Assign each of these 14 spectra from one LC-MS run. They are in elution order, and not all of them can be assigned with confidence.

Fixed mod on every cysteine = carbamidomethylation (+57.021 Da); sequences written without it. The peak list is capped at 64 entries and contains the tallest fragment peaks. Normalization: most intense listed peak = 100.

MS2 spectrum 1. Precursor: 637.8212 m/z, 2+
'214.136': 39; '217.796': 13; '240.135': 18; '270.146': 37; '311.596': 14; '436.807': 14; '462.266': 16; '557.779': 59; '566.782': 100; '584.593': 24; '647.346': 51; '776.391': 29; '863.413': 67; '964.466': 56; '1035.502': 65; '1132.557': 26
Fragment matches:
m/z 462.27: y3+ +SK[Lactyl]R
m/z 647.35: y5+ +GQ
m/z 776.39: y6+ +E
m/z 863.41: y7+ +S
m/z 964.47: y8+ +T
m/z 1035.50: y9+ +A
m/z 1132.56: y10+ +P
m/z 566.78: y10++
m/z 240.14: b3+ +AAP
m/z 557.78: y10-H2O++
m/z 270.15: int. PAT
Candidate: AAPATSEGQSK[Lactyl]R, 0.90
Mods: lactylation on K11
Source protein: Cyclin-dependent kinase 10 (CDK10, Q15131)

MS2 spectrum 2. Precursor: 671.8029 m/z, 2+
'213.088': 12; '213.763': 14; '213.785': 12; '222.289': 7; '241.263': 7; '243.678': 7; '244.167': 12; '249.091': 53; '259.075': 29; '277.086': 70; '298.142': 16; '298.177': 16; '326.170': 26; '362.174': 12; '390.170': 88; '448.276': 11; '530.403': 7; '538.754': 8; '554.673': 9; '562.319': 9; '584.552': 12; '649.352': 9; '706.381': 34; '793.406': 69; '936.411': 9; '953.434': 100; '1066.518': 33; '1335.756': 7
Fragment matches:
m/z 448.28: y3+ +K[Lactyl]TK
m/z 562.32: y4+ +N
m/z 649.35: y5+ +S
m/z 706.38: y6+ +G
m/z 793.41: y7+ +S
m/z 953.43: y8+ +C
m/z 1066.52: y9+ +I
m/z 277.09: b2+ +M[Oxidation]E
m/z 390.17: b3+ +I
m/z 936.41: y8-NH3+
m/z 213.09: b2-CH4SO+
m/z 259.08: b2-H2O+
m/z 326.17: b3-CH4SO+
m/z 249.09: a2+
m/z 362.17: a3+
Candidate: M[Oxidation]EICSGSNK[Lactyl]TK, 0.75

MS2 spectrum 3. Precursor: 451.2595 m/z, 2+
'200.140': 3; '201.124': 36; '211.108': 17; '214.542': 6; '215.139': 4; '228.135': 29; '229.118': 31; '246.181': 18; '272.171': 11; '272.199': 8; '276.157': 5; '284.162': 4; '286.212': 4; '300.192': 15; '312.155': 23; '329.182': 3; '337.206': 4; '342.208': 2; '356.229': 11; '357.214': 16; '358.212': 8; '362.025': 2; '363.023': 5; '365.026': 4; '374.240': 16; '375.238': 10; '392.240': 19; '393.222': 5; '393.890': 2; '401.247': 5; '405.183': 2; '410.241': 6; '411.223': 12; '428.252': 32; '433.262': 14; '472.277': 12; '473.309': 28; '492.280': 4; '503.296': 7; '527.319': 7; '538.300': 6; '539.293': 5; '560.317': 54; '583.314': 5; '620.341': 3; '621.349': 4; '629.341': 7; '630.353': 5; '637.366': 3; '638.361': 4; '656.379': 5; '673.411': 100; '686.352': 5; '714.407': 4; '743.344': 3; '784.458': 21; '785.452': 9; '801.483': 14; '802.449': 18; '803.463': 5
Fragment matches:
m/z 375.24: y2+ +K[Lactyl]R
m/z 503.30: y3+ +Q
m/z 560.32: y4+ +G
m/z 673.41: y5+ +I
m/z 337.21: y5++
m/z 802.45: y6+ +E
m/z 229.12: b2+ +VE
m/z 342.21: b3+ +I
m/z 358.21: y2-NH3+
m/z 656.38: y5-NH3+
m/z 393.22: y6-NH3++
m/z 211.11: b2-H2O+
m/z 201.12: a2+
m/z 329.18: int. QK[Lactyl]
Candidate: VEIGQK[Lactyl]R, 0.90
Mods: lactylation on K6
Source protein: Apoptosis inhibitor 5 (API5, Q9BZZ5)

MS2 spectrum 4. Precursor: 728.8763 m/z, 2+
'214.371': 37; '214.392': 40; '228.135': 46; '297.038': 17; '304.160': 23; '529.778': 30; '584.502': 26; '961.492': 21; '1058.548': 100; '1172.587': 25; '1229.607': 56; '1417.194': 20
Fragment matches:
m/z 304.16: y2+ +ER
m/z 961.49: y8+
m/z 1058.55: y9+ +P
m/z 529.78: y9++
m/z 1172.59: y10+ +N
m/z 1229.61: y11+ +G
m/z 228.14: b2+ +VQ
Candidate: VQGNPGGK[Lactyl]TLEER, 0.40

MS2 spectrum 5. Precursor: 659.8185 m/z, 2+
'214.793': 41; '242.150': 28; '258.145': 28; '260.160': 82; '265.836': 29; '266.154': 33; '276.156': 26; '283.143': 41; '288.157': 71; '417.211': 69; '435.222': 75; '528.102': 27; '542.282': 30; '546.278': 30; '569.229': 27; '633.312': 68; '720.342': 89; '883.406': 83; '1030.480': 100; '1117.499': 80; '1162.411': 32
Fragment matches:
m/z 546.28: y4+
m/z 633.31: y5+ +S
m/z 720.34: y6+ +S
m/z 883.41: y7+ +Y
m/z 1030.48: y8+ +F
m/z 1117.50: y9+ +S
m/z 288.16: b2+ +K[Lactyl]S
m/z 435.22: b3+ +F
m/z 417.21: b3-H2O+
m/z 260.16: a2+
Candidate: K[Lactyl]SFYSSHYAR selected as M+1, 0.90
Mods: lactylation on K1
Source protein: Periphilin-1 (PPHLN1, Q8NEY8)

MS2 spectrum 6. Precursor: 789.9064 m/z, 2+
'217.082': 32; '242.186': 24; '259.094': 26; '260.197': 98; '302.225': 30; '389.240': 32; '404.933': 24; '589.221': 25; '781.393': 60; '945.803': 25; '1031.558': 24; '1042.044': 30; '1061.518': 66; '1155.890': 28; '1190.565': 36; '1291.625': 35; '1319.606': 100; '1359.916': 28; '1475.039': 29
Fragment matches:
m/z 260.20: y2+ +LK
m/z 389.24: y3+ +E
m/z 1061.52: b8+
m/z 1190.57: b9+ +E
m/z 1319.61: b10+ +E
m/z 242.19: y2-H2O+
m/z 781.39: precursor-NH3++
m/z 217.08: int. SE
m/z 259.09: int. EE
Candidate: RPK[Lactyl]VEYSEEELK, 0.40

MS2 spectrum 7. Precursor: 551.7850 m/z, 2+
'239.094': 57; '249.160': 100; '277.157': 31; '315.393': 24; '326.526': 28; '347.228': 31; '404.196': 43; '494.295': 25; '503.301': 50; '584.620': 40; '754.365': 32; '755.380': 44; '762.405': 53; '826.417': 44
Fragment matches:
m/z 347.23: y2+ +K[Lactyl]K
m/z 494.30: y3+ +F
m/z 755.38: y5+ +NM[Oxidation]
m/z 826.42: y6+ +A
m/z 277.16: b2+ +IY
m/z 249.16: a2+
Candidate: IYANM[Oxidation]FK[Lactyl]K, 0.80; IYANM[Oxidation]FKK[Lactyl], 0.05
The peaks do not settle the modification site.
Source protein: Peptidyl-prolyl cis-trans isomerase FKBP5 (FKBP5, Q13451)

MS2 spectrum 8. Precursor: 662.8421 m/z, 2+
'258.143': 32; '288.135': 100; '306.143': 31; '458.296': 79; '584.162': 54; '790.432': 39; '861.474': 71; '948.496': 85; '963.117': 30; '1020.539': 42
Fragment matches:
m/z 790.43: y7+
m/z 861.47: y8+ +A
m/z 948.50: y9+ +S
m/z 306.14: b3+ +ASF
m/z 288.14: b3-H2O+
m/z 258.14: int. GK[Lactyl]
Candidate: ASFASASAEVGK[Lactyl]K, 0.35

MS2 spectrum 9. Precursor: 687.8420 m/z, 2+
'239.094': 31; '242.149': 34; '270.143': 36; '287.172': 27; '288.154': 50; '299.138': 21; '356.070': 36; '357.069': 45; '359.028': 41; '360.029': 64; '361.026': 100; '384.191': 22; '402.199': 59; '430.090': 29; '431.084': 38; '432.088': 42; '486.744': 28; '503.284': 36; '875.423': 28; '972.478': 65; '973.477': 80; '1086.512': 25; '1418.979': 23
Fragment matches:
m/z 503.28: y4+
m/z 875.42: y7+ +GWE
m/z 972.48: y8+ +P
m/z 486.74: y8++
m/z 1086.51: y9+ +N
m/z 288.15: b2+ +K[Lactyl]S
m/z 402.20: b3+ +N
m/z 270.14: b2-H2O+
m/z 384.19: b3-H2O+
m/z 973.48: y8+ isotope
Candidate: K[Lactyl]SNPGWENLEK selected as M+1, 0.40

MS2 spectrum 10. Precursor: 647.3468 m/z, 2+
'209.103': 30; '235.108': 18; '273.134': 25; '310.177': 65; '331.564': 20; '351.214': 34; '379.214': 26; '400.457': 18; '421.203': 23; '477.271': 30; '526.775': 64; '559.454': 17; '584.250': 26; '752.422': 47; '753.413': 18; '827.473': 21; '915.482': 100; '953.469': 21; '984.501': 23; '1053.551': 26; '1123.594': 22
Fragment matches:
m/z 310.18: y2+ +YK
m/z 752.42: y5+ +LK[Lactyl]E
m/z 915.48: y6+ +Y
m/z 526.78: y7++ +H
m/z 1123.59: y8+ +A
m/z 379.21: b4+
m/z 984.50: b8+
m/z 421.20: y3-H2O+
m/z 351.21: a4+
m/z 209.10: int. AH
m/z 477.27: int. YLK[Lactyl]
Candidate: GLAHYLK[Lactyl]EYK, 0.85
Mods: lactylation on K7
Source protein: Transcription elongation factor A protein-like 4 (TCEAL4, Q96EI5)

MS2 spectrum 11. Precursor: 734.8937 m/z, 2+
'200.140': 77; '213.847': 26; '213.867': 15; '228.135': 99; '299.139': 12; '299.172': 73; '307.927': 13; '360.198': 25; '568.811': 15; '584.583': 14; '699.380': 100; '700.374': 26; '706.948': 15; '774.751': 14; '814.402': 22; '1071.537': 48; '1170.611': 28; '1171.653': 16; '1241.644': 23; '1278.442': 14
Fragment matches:
m/z 360.20: y3+ +GQR
m/z 699.38: y6+ +PLE
m/z 814.40: y7+ +D
m/z 1071.54: y9+ +GK[Lactyl]
m/z 1170.61: y10+ +V
m/z 1241.64: y11+ +A
m/z 228.14: b2+ +NI
m/z 299.17: b3+ +A
m/z 200.14: a2+
Candidate: NIAVGK[Lactyl]DPLEGQR, 0.90
Mods: lactylation on K6
Source protein: AH receptor-interacting protein (AIP, O00170)

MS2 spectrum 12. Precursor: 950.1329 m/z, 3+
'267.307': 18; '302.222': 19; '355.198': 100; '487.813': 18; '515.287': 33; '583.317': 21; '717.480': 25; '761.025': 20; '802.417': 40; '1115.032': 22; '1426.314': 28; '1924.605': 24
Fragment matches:
m/z 515.29: y5+
m/z 355.20: b3+ +GPK[Lactyl]
m/z 583.32: b5+ +VE
Candidate: GPK[Lactyl]VEAPSLDVHM[Oxidation]DSPDINIEGPDVK selected as M+1, 0.40

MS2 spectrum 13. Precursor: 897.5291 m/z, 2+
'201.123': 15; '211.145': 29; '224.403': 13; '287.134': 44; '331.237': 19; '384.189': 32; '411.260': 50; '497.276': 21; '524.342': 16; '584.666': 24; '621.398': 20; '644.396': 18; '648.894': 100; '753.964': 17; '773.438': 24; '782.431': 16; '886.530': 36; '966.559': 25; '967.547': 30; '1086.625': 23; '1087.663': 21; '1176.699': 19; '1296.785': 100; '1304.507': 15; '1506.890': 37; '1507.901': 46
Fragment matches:
m/z 331.24: y3+ +LAK
m/z 644.40: y6+ +ELA
m/z 773.44: y7+ +E
m/z 886.53: y8+ +I
m/z 1086.63: y9+ +K[Lactyl]
m/z 1296.79: y11+ +PL
m/z 648.89: y11++
m/z 1506.89: y13+ +PL
m/z 753.96: y13++
m/z 287.13: b3+ +SAQ
m/z 384.19: b4+ +P
m/z 497.28: b5+ +L
m/z 201.12: y2-NH3+
m/z 211.15: int. PL
m/z 411.26: int. PLK[Lactyl]
m/z 524.34: int. LPLK[Lactyl]
m/z 621.40: int. PLPLK[Lactyl]
m/z 782.43: int. PLK[Lactyl]IEE
m/z 1507.90: y13+ isotope
Candidate: SAQPLPLK[Lactyl]IEELALAK selected as M+1, 0.90
Mods: lactylation on K8
Source protein: Apoptotic chromatin condensation inducer in the nucleus (ACIN1, Q9UKV3)

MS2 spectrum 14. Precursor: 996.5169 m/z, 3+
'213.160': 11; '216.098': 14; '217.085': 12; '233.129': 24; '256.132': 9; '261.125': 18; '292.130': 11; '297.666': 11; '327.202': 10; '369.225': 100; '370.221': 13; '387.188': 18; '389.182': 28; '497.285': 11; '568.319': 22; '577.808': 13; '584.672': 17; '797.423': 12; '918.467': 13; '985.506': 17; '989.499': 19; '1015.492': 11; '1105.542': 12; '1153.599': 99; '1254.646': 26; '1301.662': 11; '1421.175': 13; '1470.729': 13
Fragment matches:
m/z 369.23: y3+ +PPR
m/z 497.29: y5+ +GA
m/z 568.32: y6+ +A
m/z 797.42: y8+ +TQ
m/z 985.51: y10+ +ST
m/z 1153.60: y12+ +PA
m/z 1254.65: y13+ +T
m/z 918.47: b8+
m/z 989.50: b9+ +A
m/z 216.10: int. SQ
m/z 217.09: int. SE
m/z 256.13: int. PAS
m/z 327.20: int. LAAA
m/z 387.19: int. DAK[Lactyl]
Candidate: FEDAK[Lactyl]LAAAISEVVSQTPASTTQAGAPPR selected as M+2, 0.40

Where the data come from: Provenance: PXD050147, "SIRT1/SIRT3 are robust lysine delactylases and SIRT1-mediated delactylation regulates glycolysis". The sample comes from Homo sapiens. Experimental condition: strain: HepG2; material: cells; health: hepatoblastoma; genotype: SIRT1 knockout; extract: lysine lactylation peptide enrichment (pan anti-Kla). Cleavage enzyme: trypsin. The mass spectrometer used was Q Exactive HF, with HCD as the fragmentation method.